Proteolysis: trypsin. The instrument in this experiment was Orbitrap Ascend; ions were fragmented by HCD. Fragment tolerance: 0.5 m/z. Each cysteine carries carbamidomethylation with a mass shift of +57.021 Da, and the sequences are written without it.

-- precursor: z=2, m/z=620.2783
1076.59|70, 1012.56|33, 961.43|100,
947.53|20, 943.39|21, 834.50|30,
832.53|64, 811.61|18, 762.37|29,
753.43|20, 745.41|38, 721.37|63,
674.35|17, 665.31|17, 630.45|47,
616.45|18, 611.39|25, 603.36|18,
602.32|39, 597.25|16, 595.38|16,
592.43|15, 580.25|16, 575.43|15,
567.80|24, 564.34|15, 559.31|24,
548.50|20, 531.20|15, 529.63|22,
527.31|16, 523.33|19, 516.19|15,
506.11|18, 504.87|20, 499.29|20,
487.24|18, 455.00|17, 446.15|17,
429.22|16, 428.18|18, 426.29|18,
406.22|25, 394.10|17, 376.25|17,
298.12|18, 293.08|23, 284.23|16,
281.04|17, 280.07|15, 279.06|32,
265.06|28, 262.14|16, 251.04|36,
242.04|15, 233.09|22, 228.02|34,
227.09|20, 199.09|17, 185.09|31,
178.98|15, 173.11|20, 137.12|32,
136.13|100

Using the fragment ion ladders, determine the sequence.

For precursor m/z 620.2783 and charge 2+: neutral mass 1238.542 Da.

y ladder from the C-terminus, baseline water + proton = 19.018:
y? 185.09: +166.07 = a gap that this step does not resolve
y? 298.12: +113.03 = L/I
y? 516.19: +218.07 = perhaps A + F, or A + M(+15.99), or M + S (order unknown)
y? 630.45: +114.26 = N
y? 745.41: +114.96 = D
y? 832.53: +87.12 = S
y? 961.43: +128.90 = E
y? 1076.59: +115.16 = D
Whole peptide (MH+) minus the last y ion: 162.96 = Y

Reading, N- to C-terminus: YDESDN[218.07]L[166.07] (unresolved stretches are given as masses). Read L as L or I.

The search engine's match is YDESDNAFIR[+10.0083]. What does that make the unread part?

Gap 218.07 -> AF (218.106)
Gap 166.07 -> R[+10.0083] (166.109)
The whole peptide comes to 1238.544 Da, against 1238.542 measured.

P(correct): 99%
Fragment matches: 185.09 y1, 251.04 a2, 279.06 b2, 298.12 y2, 499.29 y4-NH3, 516.19 y4, 611.39 precursor-H2O(2+), 630.45 y5, 745.41 y6, 832.53 y7, 961.43 y8, 1076.59 y9